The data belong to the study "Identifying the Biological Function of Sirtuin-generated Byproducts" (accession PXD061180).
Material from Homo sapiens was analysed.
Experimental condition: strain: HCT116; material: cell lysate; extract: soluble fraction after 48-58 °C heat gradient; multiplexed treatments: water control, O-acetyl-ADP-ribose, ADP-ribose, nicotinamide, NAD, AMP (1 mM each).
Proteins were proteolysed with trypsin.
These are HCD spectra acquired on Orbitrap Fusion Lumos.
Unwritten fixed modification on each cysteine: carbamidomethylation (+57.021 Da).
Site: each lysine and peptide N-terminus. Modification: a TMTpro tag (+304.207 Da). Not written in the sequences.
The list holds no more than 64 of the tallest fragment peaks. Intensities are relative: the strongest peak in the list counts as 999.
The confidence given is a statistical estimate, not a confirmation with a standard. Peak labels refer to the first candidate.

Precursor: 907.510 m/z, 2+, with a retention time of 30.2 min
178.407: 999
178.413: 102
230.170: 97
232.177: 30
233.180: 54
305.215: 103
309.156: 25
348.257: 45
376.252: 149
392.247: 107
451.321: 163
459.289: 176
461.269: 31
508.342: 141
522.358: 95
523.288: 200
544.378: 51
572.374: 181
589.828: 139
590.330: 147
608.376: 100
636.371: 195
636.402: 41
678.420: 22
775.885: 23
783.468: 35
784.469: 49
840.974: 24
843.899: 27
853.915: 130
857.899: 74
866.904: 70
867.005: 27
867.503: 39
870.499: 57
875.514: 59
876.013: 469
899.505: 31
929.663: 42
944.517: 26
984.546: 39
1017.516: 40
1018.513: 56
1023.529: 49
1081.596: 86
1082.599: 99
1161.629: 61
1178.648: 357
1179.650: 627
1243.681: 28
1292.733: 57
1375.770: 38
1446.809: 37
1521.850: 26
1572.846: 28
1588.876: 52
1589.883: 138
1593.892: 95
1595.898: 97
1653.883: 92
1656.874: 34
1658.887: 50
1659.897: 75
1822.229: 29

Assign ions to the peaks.
451.321: y1 +K; 508.342: y2 +G; 636.402: y3 +Q; 783.468: y4 +F; 870.499: y5 +S; 984.546: y6 +N; 1081.596: y7 +P; 1178.648: y8 +P; 589.828: y8²⁺; 376.252: b1 +A; 523.288: b2 +M(+15.99); 636.371: b3 +L; 944.517: b6 +PPN; 1161.629: y8-NH3; 459.289: b2-CH4SO; 572.374: b3-CH4SO; 348.257: a1; 608.376: a3; 875.514: precursor-CH4SO²⁺; 309.156: internal PPN; 305.215: tag ion; 590.330: y8²⁺ iso1; 1082.599: y7 iso1

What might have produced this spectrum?
AM(+15.99)LPPNSFQGK (confidence 99%)

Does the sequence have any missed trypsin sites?
Count: 0.

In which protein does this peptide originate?
2,4-dienoyl-CoA reductase [(3E)-enoyl-CoA-producing], mitochondrial (DECR1, Q16698), residues 50 to 60.

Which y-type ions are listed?
y1, y2, y3, y4, y5, y6, y7 and y8.